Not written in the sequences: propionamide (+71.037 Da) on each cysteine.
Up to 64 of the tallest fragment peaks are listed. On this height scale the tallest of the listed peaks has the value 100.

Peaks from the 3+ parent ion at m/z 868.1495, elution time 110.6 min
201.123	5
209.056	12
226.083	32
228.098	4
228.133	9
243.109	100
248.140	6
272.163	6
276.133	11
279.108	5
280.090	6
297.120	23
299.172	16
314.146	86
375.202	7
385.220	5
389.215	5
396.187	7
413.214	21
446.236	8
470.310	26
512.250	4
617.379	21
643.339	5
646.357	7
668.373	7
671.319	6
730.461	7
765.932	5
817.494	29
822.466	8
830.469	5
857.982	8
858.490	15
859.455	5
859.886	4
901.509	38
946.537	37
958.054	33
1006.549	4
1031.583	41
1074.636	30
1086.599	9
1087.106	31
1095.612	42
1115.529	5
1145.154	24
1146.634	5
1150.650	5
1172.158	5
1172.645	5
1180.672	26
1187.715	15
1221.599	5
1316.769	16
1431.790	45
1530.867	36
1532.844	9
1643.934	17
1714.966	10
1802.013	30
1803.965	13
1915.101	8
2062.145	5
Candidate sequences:
- NQAVQFISALVDELKESIFPVVR: almost certain, 99%
PTMs: none
Formula: C119H192N30O35
Theoretical neutral mass: 2601.4166 Da
Precursor mass error: +3.9 ppm
Explained intensity: 88%
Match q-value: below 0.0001
Stretches of unproven order: N1-Q2, P20-R23
Peak assignments: 201.12: IS internal, 226.08: b2-NH3, 228.13: VQ internal, 243.11: b2, 248.14: QF-CO internal, 272.16: ISA internal, 276.13: QF internal, 297.12: b3-NH3, 299.17: QAV internal, 314.15: b3, 375.20: VQF internal, 385.22: a4, 396.19: b4-NH3, 413.21: b4, 470.31: y4, 617.38: y5, 671.32: b6-NH3, 730.46: y6, 765.93: y13²⁺, 817.49: y7, 822.47: y14²⁺, 857.98: y15²⁺, 858.49: y15²⁺ 13C, 901.51: y16²⁺, 946.54: y8, 958.05: y17²⁺, 1031.58: y18²⁺, 1074.64: y9, 1086.60: y19-H2O²⁺, 1087.11: y19-NH3²⁺, 1095.61: y19²⁺, 1145.15: y20²⁺, 1172.16: y21-NH3²⁺, 1180.67: y21²⁺, 1187.72: y10, 1316.77: y11, 1431.79: y12, 1530.87: y13, 1643.93: y14, 1714.97: y15, 1802.01: y16, 1915.10: y17, 2062.15: y18

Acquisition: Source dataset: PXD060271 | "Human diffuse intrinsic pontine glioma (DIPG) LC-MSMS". Species of origin: Homo sapiens. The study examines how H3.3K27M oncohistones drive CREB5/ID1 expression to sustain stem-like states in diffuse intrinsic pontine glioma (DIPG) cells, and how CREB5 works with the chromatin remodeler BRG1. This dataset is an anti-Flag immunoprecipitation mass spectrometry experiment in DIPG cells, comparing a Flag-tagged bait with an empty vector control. Proteins were cut into peptides with trypsin. These are HCD spectra acquired on Q Exactive HF.